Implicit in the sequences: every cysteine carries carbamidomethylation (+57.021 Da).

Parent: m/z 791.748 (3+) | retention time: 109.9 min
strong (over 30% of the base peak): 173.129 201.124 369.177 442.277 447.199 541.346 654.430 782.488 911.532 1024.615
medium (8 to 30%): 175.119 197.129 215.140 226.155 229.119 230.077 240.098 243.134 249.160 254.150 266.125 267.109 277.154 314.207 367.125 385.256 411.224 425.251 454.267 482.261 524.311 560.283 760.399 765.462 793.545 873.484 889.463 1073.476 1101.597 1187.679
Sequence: SIAEENNLSDLYLEQLVGPLR
Confidence: almost certain, 99%
PTMs: none; Chemical formula: C104H169N27O36; Theoretical neutral mass: 2372.2224 Da; Bond coverage: 11 of 20; Order not shown by the fragments: S1-I2, A3-D10, P19-L20
Peaks accounted for: y(4) 442.277 | y(5) 541.346 | y(8) 911.532 | a(2) 173.129 | y(7) 782.488 | y(6) 654.430 | y(9) 1024.615 | b(2) 201.124 | y(1) 175.119 | y(3) 385.256 | y(4)-NH3 425.251 | b(3)-H2O 254.150 | y(10) 1187.679 | LY-CO internal 249.160 | b(10) 1073.476 | LE internal 243.134 | LY internal 277.154 | LE-CO internal 215.140 | DL internal 229.119 | y(7)-NH3 765.462

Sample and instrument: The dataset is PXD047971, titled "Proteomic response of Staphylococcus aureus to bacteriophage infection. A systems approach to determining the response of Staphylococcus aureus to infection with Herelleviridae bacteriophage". Source organism: Staphylococcus aureus. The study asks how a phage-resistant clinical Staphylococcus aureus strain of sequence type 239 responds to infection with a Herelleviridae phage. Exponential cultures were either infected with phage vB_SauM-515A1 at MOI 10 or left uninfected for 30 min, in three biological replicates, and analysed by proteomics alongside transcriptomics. Sample conditions: strain: SA191REV (sequence type 239); material: cells; medium: LB. enzyme=trypsin. Tandem mass spectra were obtained on Q Exactive HF.